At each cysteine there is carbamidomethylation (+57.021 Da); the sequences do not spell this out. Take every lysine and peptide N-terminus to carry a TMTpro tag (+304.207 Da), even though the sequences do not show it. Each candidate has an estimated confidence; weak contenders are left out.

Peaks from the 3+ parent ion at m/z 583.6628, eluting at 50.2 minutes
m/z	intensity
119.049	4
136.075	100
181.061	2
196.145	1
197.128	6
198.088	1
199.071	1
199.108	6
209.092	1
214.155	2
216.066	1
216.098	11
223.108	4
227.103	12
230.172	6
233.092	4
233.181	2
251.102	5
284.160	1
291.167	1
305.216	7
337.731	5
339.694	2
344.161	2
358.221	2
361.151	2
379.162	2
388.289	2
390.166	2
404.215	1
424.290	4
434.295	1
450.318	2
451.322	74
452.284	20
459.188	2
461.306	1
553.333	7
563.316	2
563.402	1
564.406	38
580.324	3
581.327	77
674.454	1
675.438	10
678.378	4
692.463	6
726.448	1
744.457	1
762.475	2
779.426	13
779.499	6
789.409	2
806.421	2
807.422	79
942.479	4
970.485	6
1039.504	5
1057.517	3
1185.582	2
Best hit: FEPEYSQIK (99%)
Formula: C69[13C]14H127N13[15N]4O23; Intensity explained: 90%; Backbone bonds with an ion: 8 of 8; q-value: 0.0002; Protein: La-related protein 1 (LARP1, Q6PKG0); Location: 695-703; Species: Homo sapiens; Measured neutral mass: 1747.967 Da; Order not fixed by the main ion series: none
Matched peaks:
119.049	4	?
136.075	100	imm. Y
181.061	2	?
196.145	1	?
197.128	6	?
198.088	1	int(SQ-H2O)
199.071	1	?
199.108	6	int(EP-CO)
209.092	1	int(EP-H2O)
214.155	2	?
216.066	1	?
216.098	11	int(SQ)
223.108	4	int(YS-CO)
227.103	12	int(EP)
230.172	6	?
233.092	4	int(YS-H2O)
233.181	2	?
251.102	5	int(YS)
284.160	1	?
291.167	1	?
305.216	7	tag ion
337.731	5	?
339.694	2	?
344.161	2	?
358.221	2	?
361.151	2	int(YSQ-H2O)
379.162	2	int(YSQ)
388.289	2	?
390.166	2	int(PEY)
404.215	1	?
424.290	4	a1
434.295	1	y1-NH3
450.318	2	?
451.322	74	y1
452.284	20	b1
459.188	2	?
461.306	1	?
553.333	7	a2
563.316	2	b2-H2O
563.402	1	?
564.406	38	y2
580.324	3	?
581.327	77	b2
674.454	1	y3-H2O
675.438	10	y3-NH3
678.378	4	b3
692.463	6	y3
726.448	1	?
744.457	1	?
762.475	2	y4-NH3
779.426	13	a4
779.499	6	y4
789.409	2	b4-H2O
806.421	2	?
807.422	79	b4
942.479	4	?
970.485	6	b5
1039.504	5	b6-H2O
1057.517	3	b6
1185.582	2	b7

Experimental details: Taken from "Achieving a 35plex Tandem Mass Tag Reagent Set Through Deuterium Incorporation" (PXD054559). The sample was sourced from Homo sapiens. Sample details: material: cells. Proteolysis was carried out with trypsin. The spectra were recorded with HCD fragmentation.